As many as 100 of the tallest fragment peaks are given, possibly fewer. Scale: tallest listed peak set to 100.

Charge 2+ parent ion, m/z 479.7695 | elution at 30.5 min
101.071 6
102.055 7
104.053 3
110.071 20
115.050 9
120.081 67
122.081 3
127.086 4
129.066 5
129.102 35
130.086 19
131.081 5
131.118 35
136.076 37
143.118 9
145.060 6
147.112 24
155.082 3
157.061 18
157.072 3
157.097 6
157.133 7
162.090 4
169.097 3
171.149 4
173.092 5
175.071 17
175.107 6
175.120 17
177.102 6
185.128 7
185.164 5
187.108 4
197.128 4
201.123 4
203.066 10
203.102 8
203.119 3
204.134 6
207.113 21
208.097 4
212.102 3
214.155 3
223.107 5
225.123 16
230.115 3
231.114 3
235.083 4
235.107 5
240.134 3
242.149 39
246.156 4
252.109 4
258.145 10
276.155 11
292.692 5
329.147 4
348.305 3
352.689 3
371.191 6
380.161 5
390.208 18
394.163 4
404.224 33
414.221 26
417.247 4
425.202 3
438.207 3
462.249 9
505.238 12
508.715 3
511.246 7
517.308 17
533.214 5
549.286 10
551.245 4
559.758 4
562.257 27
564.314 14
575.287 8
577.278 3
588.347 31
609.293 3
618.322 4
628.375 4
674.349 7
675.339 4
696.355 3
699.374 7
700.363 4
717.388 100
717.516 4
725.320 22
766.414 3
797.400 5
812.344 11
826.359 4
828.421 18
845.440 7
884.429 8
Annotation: y(1) 175.12 | y(2) 246.16 | y(4) 404.22 | y(5) 517.31 | y(6) 588.35 | y(7) 717.39 | y(8) 845.44 | b(2) 242.15 | b(3) 371.19 | y(7)-H2O 699.37 | y(7)-NH3 700.36 | y(8)-NH3 828.42 | y(8)-H2O(2+) 414.22 | b(2)-NH3 225.12 | b(4)-NH3 425.20 | b(7)-NH3 696.36 | b(8)-H2O 766.41 | a(2) 214.16 | int(GTA-H2O) 212.10 | int(GTA) 230.12 | int(QEA) 329.15 | Q immonium 101.07 | E immonium 102.06
Plausible peptides:
* LQEALGTAR (0.99)
Mods: none; Monoisotopic mass: 957.5243 Da; Explained intensity: 34%; Cleavages seen: 7 of 8; Precursor neutral mass: 957.524 Da

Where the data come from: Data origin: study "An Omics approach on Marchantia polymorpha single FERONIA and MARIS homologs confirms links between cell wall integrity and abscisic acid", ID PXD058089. This sample is of Marchantia polymorpha origin. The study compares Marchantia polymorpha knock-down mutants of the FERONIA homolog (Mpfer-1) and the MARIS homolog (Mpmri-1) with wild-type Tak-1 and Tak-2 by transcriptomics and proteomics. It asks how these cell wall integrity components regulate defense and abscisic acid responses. The sample: run type: fraction series; material: thallus with rhizoids; pooled conditions: Tak-1, Tak-2, Mpfer-1, Mpmri-1; extract: strong cation exchange fractionation; fraction: SCX fraction 6. Protein digestion was performed with trypsin. Instrument: Q Exactive Plus, HCD.